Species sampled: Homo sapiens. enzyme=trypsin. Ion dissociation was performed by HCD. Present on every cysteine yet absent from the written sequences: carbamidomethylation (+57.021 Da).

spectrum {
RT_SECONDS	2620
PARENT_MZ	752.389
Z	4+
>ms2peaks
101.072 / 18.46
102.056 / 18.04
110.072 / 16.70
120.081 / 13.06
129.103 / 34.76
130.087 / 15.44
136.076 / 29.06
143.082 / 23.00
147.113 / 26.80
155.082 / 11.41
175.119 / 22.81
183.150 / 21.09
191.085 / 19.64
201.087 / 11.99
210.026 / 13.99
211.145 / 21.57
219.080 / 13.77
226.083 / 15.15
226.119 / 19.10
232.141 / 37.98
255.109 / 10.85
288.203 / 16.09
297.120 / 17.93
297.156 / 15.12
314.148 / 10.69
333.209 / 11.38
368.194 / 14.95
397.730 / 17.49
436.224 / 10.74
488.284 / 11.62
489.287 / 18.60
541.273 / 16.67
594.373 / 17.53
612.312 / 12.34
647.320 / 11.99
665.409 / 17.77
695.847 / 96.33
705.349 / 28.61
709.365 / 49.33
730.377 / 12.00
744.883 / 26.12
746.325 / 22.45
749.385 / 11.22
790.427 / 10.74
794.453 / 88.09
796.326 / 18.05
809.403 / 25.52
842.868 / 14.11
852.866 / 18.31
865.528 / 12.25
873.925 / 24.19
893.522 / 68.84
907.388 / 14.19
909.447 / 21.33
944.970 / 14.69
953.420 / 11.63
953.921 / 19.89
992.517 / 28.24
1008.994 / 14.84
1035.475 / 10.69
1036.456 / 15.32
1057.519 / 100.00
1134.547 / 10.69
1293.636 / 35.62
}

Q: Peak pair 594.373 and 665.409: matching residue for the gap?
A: Observed 71.036, residue mass 71.037, matched to alanine (A).

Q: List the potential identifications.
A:
* RVPVAAAEVPGAAAEEAPGRDPSPVAPPDGR | 0.99

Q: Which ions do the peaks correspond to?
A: 102.056 [E immonium], 143.082 [internal AA], 155.082 [internal PG], 175.119 [y1], 201.087 [internal AE], 226.119 [internal PGA], 232.141 [y2], 297.156 [internal PGAA], 333.209 [b7^2], 368.194 [internal PGAAA], 397.730 [b8^2], 541.273 [y5], 594.373 [b6], 612.312 [y6], 665.409 [b7], 705.349 [y22^3], 709.365 [y14^2], 744.883 [y15^2], 790.427 [y8-18], 794.453 [b8], 809.403 [y16^2], 865.528 [a9], 873.925 [y17^2], 893.522 [b9], 909.447 [y18^2], 944.970 [y19^2], 992.517 [y10], 1008.994 [y21^2], 1057.519 [y22^2]

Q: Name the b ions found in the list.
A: b6, b7, b8 and b9.